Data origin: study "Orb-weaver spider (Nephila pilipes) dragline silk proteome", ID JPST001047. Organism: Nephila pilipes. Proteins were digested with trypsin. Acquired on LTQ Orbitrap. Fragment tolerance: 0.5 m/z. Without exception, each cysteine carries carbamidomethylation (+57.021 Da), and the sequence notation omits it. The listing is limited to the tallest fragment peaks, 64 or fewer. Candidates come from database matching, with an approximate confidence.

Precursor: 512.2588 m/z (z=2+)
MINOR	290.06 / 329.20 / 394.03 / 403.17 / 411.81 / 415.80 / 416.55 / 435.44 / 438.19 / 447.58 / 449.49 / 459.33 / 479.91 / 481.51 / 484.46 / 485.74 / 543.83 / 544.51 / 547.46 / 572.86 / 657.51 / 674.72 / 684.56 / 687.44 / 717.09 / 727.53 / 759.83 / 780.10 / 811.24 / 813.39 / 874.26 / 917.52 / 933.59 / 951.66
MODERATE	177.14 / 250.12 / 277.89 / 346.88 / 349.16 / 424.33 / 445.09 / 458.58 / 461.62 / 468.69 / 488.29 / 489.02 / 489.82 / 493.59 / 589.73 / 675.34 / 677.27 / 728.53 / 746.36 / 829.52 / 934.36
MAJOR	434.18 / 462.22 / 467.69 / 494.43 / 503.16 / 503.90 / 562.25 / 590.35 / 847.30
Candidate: NYALQSGLSA
Confidence in the match: 0.99
Elemental formula: C44H70N12O16
Calculated monoisotopic mass: 1022.5033 Da
Mass error: -0.2 ppm
Backbone bonds with an ion: 7 of 9
Protein's organism: Nephila pilipes
Precursor neutral mass: 1022.503 Da
Residues whose order the peaks leave open: N1-Y2, G7-L8
Fragment annotation: y(2) +SA at 177.14, y(5) +SGL at 434.18, y(6) +Q at 562.25, y(7) +L at 675.34, y(8) +A at 746.36, b(2) +NY at 277.89, b(3) +A at 349.16, b(4) +L at 462.22, b(5) +Q at 590.35, b(6) +S at 677.27, b(8) +GL at 847.30, b(9) +S at 934.36, y(4)-H2O at 329.20, b(4)-NH3 at 445.09, b(8)-H2O at 829.52, b(9)-NH3 at 917.52, a(2) at 250.12, precursor-H2O++ at 503.16